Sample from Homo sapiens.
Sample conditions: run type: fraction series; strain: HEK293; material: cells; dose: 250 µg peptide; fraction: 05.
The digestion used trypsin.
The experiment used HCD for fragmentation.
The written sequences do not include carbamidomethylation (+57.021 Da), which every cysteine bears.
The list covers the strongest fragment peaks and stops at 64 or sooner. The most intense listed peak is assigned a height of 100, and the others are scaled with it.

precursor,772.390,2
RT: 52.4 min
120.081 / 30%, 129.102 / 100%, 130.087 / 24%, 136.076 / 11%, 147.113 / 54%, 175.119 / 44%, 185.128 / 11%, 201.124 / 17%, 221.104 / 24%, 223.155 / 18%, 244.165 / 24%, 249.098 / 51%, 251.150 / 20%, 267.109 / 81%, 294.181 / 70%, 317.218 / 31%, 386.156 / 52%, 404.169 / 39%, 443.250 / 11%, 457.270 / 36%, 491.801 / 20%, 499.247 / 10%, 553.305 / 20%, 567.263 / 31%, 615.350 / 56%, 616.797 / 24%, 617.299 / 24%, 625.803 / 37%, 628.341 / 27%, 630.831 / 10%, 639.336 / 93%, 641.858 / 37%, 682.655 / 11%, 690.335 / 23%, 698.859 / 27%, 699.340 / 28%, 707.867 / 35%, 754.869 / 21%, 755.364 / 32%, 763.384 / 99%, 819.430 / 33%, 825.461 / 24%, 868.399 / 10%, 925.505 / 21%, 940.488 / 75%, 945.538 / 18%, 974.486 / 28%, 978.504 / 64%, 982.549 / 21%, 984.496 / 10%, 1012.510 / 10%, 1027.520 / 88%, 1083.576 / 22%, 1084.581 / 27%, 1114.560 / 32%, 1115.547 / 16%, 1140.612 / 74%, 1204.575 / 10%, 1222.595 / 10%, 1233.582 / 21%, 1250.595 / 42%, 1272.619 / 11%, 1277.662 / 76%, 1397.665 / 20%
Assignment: EHHLSDREFVFK
Estimated probability: 90%
Modifications: none; From protein: Alpha-ketoglutarate-dependent dioxygenase alkB homolog 3 (ALKBH3, Q96Q83); Observed mass: 1542.765 Da; Stretches of unproven order: R7-V10
Assigned peaks: {"imm. F": 120.081, "y1-H2O": 129.102, "y1-NH3": 130.087, "y1": 147.113, "int. LS": 201.124, "int. HL-CO": 223.155, "b2-H2O": 249.098, "int. HL": 251.150, "b2": 267.109, "y2": 294.181, "b3-H2O": 386.156, "b3": 404.169, "b4-H2O": 499.247, "b9-H2O 2+": 567.263, "b10-H2O 2+": 616.797, "b10-H2O 2+ 13C": 617.299, "b10 2+": 625.803, "y10-NH3 2+": 630.831, "y10 2+": 639.336, "b11-H2O 2+": 690.335, "y11-H2O 2+": 698.859, "b11 2+": 699.340, "y11 2+": 707.867, "prec-H2O 2+": 763.384, "y6": 825.461, "y7": 940.488, "y8": 1027.520, "y9": 1140.612, "a10": 1222.595, "b10-NH3": 1233.582, "b10": 1250.595, "y10": 1277.662, "b11": 1397.665}